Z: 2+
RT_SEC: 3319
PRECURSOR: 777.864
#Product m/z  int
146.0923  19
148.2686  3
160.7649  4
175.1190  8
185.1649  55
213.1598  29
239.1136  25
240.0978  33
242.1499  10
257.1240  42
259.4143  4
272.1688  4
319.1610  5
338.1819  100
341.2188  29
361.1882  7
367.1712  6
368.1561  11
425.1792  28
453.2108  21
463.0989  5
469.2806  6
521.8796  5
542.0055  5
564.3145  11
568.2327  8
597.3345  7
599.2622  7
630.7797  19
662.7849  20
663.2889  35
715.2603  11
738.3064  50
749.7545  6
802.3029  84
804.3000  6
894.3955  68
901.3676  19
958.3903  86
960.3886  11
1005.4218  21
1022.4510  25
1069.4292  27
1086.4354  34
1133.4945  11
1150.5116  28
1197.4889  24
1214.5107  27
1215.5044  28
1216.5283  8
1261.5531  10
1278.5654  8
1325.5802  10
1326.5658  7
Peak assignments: y1 +R at 175.12; y2 +Y at 338.18; y3 +D at 453.21; y4 +D at 568.23; y5 +M[+15.9949] at 715.26; y6 +S at 802.30; y7 +V at 901.37; y8 +G at 958.39; y9 +Q at 1086.44; y10 +Q at 1214.51; b2 +VI at 213.16; b3 +Q at 341.22; b4 +Q at 469.28; b5 +Q at 597.33; y6-64 at 738.31; y8-64 at 894.40; y9-64 at 1022.45; y9-17 at 1069.43; y10-64 at 1150.51; y10-17 at 1197.49; y11-64 at 1278.57; y11-18^2+ at 662.78; a2 at 185.16; internal-IQ at 242.15; internal-QQ at 257.12; y10 M+1 at 1215.50
Best match: VIQQQGVSM[+15.9949]DDYR
Probability correct: 0.99
Modifications: oxidation on M9; Share of listed intensity explained: 72%; Bonds covered: 11 of 12; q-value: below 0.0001; Protein: Survival protein SurA (B9G79_00075, A0A1Z3NCZ6); Organism: Bdellovibrio bacteriovorus

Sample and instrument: The sample: organism: Bdellovibrio bacteriovorus; material: cells; extract: whole cell extract; method: Q Exactive, HCD, 120 min gradient. The proteins underwent trypsin digestion. Fragment ions were generated by HCD.